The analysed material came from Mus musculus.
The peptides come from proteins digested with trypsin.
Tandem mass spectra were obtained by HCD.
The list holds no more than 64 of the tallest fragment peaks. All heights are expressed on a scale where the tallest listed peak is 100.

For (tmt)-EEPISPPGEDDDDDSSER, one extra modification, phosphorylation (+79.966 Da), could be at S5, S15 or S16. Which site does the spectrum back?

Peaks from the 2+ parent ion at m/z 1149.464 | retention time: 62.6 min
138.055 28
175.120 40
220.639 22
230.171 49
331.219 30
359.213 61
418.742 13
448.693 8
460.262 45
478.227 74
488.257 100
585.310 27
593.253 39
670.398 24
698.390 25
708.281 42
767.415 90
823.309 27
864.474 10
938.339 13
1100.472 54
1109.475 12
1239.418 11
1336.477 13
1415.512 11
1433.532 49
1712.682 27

The observation of y4 at 478.227, y6 at 708.281 and y13 at 1433.532 is consistent with S5 and inconsistent with S15. S5 fits y4 at 478.227, y6 at 708.281 and y13 at 1433.532; the alternative, S16, fails to. The modification is located at S5, i.e. (tmt)-EEPIS(ph)PPGEDDDDDSSER.

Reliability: 99%
Peaks accounted for:
m/z 488.257: b2
m/z 767.415: b5-H3PO4
m/z 478.227: y4
m/z 359.213: b1
m/z 1100.472: precursor-H3PO4^2
m/z 1433.532: y13
m/z 230.171: intact tag
m/z 460.262: a2
m/z 708.281: y6
m/z 175.120: y1
m/z 593.253: y5
m/z 331.219: a1
m/z 585.310: b3
m/z 823.309: y7
m/z 1712.682: y16-H3PO4
m/z 698.390: b4
m/z 670.398: a4
m/z 1336.477: y12
m/z 938.339: y8
m/z 1415.512: y13-H2O
m/z 1239.418: y11
m/z 864.474: b6-H3PO4